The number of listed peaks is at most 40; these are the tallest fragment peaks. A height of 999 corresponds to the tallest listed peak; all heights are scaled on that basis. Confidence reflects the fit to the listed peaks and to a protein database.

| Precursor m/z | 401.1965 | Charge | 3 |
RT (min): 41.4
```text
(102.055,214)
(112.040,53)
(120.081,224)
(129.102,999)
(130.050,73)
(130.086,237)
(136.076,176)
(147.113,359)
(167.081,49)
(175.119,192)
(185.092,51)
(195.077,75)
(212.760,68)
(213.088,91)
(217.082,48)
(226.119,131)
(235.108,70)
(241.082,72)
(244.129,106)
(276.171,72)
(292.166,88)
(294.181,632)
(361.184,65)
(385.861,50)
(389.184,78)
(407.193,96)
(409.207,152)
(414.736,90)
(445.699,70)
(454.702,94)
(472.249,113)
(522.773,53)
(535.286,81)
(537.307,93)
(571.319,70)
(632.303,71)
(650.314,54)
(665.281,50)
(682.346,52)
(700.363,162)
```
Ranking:
* [Formyl]-ETDKYKDFK | 90%
Mods: formylation on the N-terminus
Precursor error: +1.2 ppm
Intensity explained: 79%
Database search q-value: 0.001
Protein: 2-oxoglutarate dehydrogenase, mitochondrial (KGD1, P20967)
Protein positions: 971-979
Species: Saccharomyces cerevisiae
Order not shown by the fragments: none
Peak assignments: y(1)-H2O at 129.102, y(2) at 294.181, y(1) at 147.113, y(1)-NH3 at 130.086, Imm-F at 120.081, Imm-E at 102.055, Imm-Y at 136.076, y(5) at 700.363, y(3) at 409.207, y(7)^2+ at 472.249, internal DK at 244.129, internal DKY at 407.193, b(7)^2+ at 454.702, y(4) at 537.307, y(6)^2+ at 414.736, internal KY at 292.166, internal DKYK at 535.286, a(1) at 130.050, b(2)-H2O at 241.082, y(2)-H2O at 276.171, b(7)-H2O^2+ at 445.699, y(8)^2+ at 522.773, y(5)-H2O at 682.346, b(5) at 665.281, internal TD at 217.082

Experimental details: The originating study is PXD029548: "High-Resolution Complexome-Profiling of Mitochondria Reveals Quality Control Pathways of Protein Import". Sampled organism(s): Saccharomyces cerevisiae. Protease for the digest: trypsin. The measurements were made on Orbitrap Exploris 480.